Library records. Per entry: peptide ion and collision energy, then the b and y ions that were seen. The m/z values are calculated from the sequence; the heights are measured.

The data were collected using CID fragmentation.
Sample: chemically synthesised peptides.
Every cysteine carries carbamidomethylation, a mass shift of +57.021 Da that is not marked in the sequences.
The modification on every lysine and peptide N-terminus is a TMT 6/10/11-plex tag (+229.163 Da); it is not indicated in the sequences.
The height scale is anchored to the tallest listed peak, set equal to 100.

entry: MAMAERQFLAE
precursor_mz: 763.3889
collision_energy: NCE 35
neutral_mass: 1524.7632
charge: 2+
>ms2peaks
(332.182 1.0) y3|(361.211 17.0) b1|(432.248 20.0) b2|(446.730 2.0) y7++|(460.238 16.0) b6++|(524.267 9.0) b7++|(563.288 25.0) b3|(597.802 32.0) b8++
(607.309 1.0) y5|(634.325 29.0) b4|(654.344 98.0) b9++|(689.862 100.0) b10++|(892.452 6.0) y7|(919.469 8.0) b6|(963.489 17.0) y8|(1047.528 2.0) b7
(1094.530 18.0) y9|(1165.567 33.0) y10|(1194.596 5.0) b8|(1307.680 4.0) b9

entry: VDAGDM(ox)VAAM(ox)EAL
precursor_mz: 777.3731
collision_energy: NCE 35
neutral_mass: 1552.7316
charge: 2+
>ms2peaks
(329.239 6.1) b1|(332.182 3.0) y3|(444.266 6.1) b2|(479.217 15.1) y4|(515.303 6.1) b3|(550.254 18.2) y5|(621.291 21.2) y6|(687.351 6.1) b5
(720.360 15.1) y7|(834.386 18.2) b6|(933.455 75.7) b7|(1004.492 90.9) b8|(1039.443 3.0) y10|(1075.529 100.0) b9|(1222.565 21.2) b10|(1225.508 6.1) y12

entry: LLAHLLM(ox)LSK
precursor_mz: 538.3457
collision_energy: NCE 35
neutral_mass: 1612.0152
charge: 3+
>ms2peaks
(332.721 86.0) b4++|(343.254 1.0) b1|(362.217 9.0) y4++|(376.276 24.0) y1|(389.263 94.0) b5++|(418.759 12.0) y5++|(445.805 37.0) b6++|(456.338 4.0) b2
(463.308 70.0) y2|(475.301 6.0) y6++|(519.323 100.0) b7++|(527.375 24.0) b3|(543.831 4.0) y7++|(575.865 20.0) b8++|(576.392 76.0) y3|(619.381 8.0) b9++
(635.891 5.0) y9++|(664.434 40.0) b4|(723.427 44.0) y4|(777.518 17.0) b5|(836.511 14.0) y5|(890.602 5.0) b6|(949.595 1.0) y6

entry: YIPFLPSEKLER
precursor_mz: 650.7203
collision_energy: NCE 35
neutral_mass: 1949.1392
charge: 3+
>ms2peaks
(387.755 15.0) y4++|(393.234 26.0) b1|(417.246 1.0) y3|(452.277 1.0) y5++|(506.318 43.0) b2|(544.319 34.0) y7++|(600.861 8.0) y8++|(603.370 1.0) b3
(674.395 3.0) y9++|(722.922 100.0) y10++|(750.439 24.0) b4|(767.458 6.0) b9++|(774.503 2.0) y4|(779.464 13.0) y11++|(824.000 5.0) b10++|(863.523 18.0) b5
(888.521 33.0) b11++|(903.546 1.0) y5|(990.578 2.0) y6|(1087.631 18.0) y7|(1176.650 3.0) b8|(1200.715 2.0) y8|(1444.836 4.0) y10